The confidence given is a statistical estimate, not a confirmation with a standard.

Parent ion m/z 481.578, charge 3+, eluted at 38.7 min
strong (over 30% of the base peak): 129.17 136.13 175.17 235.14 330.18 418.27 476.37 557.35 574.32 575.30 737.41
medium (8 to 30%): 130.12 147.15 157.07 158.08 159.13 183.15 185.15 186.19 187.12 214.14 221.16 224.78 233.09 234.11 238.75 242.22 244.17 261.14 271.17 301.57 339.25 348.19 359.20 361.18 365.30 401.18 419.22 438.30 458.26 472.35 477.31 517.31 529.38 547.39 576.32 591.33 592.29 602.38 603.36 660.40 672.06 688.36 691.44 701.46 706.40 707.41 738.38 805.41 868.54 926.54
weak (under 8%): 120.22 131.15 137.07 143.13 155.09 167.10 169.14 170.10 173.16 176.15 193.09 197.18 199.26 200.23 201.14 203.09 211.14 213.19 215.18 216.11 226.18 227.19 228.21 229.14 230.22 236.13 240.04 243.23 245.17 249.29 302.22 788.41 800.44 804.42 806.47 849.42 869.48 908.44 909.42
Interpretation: HPLQVMYGVGGER (0.99)
Formula: C63H99N19O18S | Bonds covered: 10 of 12 | From protein: Trehalase (MSMEG_4535, A0R0W9) | Precursor neutral mass: 1441.712 Da | Order not shown by the fragments: H1-P2, G11-E12
Identified fragments: y1 175.17, y3 361.18, y4 418.27, y5 517.31, y6 574.32, y7 737.41, y8 868.54, b2 235.14, b3 348.19, b4 476.37, b4^2 238.75, b6 706.40, b8 926.54, y4-NH3 401.18, b3-H2O 330.18, b4-H2O 458.26, b6-H2O 688.36, b8-H2O 908.44, a5 547.39, b5-H2O or y6-NH3 557.35, Imm-Y 136.13, y4 iso1 419.22, b6 iso1 707.41, y7 iso1 738.38

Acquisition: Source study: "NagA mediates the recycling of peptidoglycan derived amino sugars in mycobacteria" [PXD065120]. The origin of the sample is Mycolicibacterium smegmatis. The protease here was trypsin. The instrument in this experiment was Orbitrap Fusion. MS2 resolution: low (0.5 m/z tolerance).